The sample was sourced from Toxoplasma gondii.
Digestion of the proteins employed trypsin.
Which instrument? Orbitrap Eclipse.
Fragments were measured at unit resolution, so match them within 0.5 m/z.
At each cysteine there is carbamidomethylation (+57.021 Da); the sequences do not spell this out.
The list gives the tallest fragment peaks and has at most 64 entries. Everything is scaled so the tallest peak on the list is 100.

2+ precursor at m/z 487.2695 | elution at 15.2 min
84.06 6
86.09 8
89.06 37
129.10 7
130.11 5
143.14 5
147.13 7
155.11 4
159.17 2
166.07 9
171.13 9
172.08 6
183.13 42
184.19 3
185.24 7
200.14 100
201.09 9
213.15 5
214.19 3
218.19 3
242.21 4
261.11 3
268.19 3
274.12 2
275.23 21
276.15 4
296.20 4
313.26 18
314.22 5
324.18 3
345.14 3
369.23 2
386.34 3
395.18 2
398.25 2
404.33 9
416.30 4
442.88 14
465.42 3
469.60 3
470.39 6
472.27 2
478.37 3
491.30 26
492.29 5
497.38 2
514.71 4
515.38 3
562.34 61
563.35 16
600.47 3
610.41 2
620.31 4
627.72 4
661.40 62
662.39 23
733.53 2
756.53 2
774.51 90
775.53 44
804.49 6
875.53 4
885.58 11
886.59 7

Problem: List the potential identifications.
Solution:
- AQLVASEGAK (0.99)

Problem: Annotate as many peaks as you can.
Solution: b2 at 200.14, y8 at 774.51, y7 at 661.40, y6 at 562.34, y8 M+1 at 775.53, b2-NH3 at 183.13, y5 at 491.30, y7 M+1 at 662.39, y3 at 275.23, b3 at 313.26, y6 M+1 at 563.35, y9-H2O^2+ at 442.88, y9-NH3 at 885.58, y4 at 404.33, Imm-L/I at 86.09, y1 at 147.13, y9-NH3 M+1 at 886.59, y5 M+1 at 492.29, b3-NH3 at 296.20, b5-H2O at 465.42, y4-H2O at 386.34, y2 at 218.19, b4-NH3 at 395.18

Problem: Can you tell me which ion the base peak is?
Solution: The m/z 200.14 peak is b2, meaning the first 2 residues (AQ), charge 1+.

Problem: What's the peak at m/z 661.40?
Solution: The signal at m/z 661.40 is annotated y7: the last 7 residues (VASEGAK), charge 1+.

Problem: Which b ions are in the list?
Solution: b2 and b3.